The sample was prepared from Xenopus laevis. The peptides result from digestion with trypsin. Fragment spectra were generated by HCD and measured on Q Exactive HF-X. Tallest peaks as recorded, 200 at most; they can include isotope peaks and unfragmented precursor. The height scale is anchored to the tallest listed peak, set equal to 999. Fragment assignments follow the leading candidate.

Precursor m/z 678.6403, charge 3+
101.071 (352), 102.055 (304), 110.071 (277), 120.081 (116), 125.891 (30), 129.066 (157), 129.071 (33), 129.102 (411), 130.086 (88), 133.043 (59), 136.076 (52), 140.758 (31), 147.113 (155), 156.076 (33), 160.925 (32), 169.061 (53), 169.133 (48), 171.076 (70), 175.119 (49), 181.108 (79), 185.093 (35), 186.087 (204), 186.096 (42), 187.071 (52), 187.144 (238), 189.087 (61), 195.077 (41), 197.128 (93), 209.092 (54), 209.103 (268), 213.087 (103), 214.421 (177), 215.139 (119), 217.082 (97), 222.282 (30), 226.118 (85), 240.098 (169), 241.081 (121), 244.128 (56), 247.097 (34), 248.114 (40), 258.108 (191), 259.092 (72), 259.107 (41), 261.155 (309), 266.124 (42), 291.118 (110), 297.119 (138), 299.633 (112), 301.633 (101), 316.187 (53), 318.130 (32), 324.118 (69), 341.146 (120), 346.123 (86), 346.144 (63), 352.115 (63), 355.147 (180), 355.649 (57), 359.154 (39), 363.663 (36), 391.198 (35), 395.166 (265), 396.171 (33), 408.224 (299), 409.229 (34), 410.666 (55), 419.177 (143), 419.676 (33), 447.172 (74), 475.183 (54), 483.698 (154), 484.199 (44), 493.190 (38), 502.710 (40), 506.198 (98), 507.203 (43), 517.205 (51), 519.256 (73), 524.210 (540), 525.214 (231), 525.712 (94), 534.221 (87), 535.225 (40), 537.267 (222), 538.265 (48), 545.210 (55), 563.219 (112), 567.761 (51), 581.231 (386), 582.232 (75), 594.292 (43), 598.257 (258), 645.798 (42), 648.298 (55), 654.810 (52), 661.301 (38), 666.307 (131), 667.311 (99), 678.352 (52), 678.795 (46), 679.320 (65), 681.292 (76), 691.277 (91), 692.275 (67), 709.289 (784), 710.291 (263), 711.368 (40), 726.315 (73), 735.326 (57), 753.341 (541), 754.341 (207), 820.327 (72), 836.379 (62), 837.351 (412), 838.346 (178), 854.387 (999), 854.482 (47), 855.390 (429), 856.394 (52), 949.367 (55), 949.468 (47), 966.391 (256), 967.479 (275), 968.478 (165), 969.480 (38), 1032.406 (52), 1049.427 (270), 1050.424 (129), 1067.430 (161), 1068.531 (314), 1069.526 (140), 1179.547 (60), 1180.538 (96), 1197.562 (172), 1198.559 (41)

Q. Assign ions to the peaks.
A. 147.113 = y1 | 261.155 = y2 | 408.224 = y3 | 537.267 = y4 | 666.307 = y5 | 753.341 = y6 | 854.387 = y7 | 967.479 = y8 | 1197.562 = y10 | 209.103 = b2 | 266.124 = b3 | 395.166 = b4 | 524.210 = b5 | 581.231 = b6 | 291.118 = b6++ | 709.289 = b7 | 355.147 = b7++ | 837.351 = b8 | 419.177 = b8++ | 966.391 = b9 | 483.698 = b9++ | 1067.430 = b10 | 534.221 = b10++ | 129.102 = y1-H2O | 130.086 = y1-NH3 | 244.128 = y2-NH3 | 391.198 = y3-NH3 | 519.256 = y4-H2O | 648.298 = y5-H2O | 735.326 = y6-H2O | 836.379 = y7-H2O | 949.468 = y8-H2O | 1179.547 = y10-H2O | 248.114 = b3-H2O | 506.198 = b5-H2O | 563.219 = b6-H2O | 691.277 = b7-H2O | 346.144 = b7-H2O++ | 820.327 = b8-NH3 | 410.666 = b8-NH3++ | 949.367 = b9-NH3 | 475.183 = b9-NH3++ | 1049.427 = b10-H2O | 181.108 = a2 | 681.292 = a7 | 129.066 = int AG | 169.061 = int GE-H2O | 171.076 = int TS-H2O | 186.087 = int GQ | 187.071 = int GE | 187.144 = int TL-CO | 189.087 = int TS | 197.128 = int TL-H2O | 215.139 = int TL | 217.082 = int SE | 240.098 = int QE-H2O | 241.081 = int EE-H2O | 258.108 = int QE | 259.092 = int EE | 316.187 = int TLT | 318.130 = int TSE | 341.146 = int QET-H2O | 346.123 = int SEE | 359.154 = int QET | 447.172 = int TSEE | 493.190 = int SEEF | 101.071 = imm Q | 102.055 = imm E | 110.071 = imm H | 120.081 = imm F | 355.649 = b7++ M+1 | 396.171 = b4 M+1 | 409.229 = y3 M+1 | 419.676 = b8++ M+1 | 484.199 = b9++ M+1 | 507.203 = b5-H2O M+1 | 525.214 = b5 M+1 | 538.265 = y4 M+1 | 582.232 = b6 M+1 | 667.311 = y5 M+1 | 692.275 = b7-H2O M+1 | 710.291 = b7 M+1 | 754.341 = y6 M+1 | 838.346 = b8 M+1 | 855.390 = y7 M+1 | 856.394 = y7 M+2 | 968.478 = y8 M+1 | 969.480 = y8 M+2 | 1050.424 = b10-H2O M+1 | 1198.559 = y10 M+1

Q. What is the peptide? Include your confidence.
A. HAGEEGQQETLTSEEFNK - very high

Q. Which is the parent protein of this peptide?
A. Protein S100-A13-like (LOC121397602, A0A8J1LLX8), residues 22 to 39.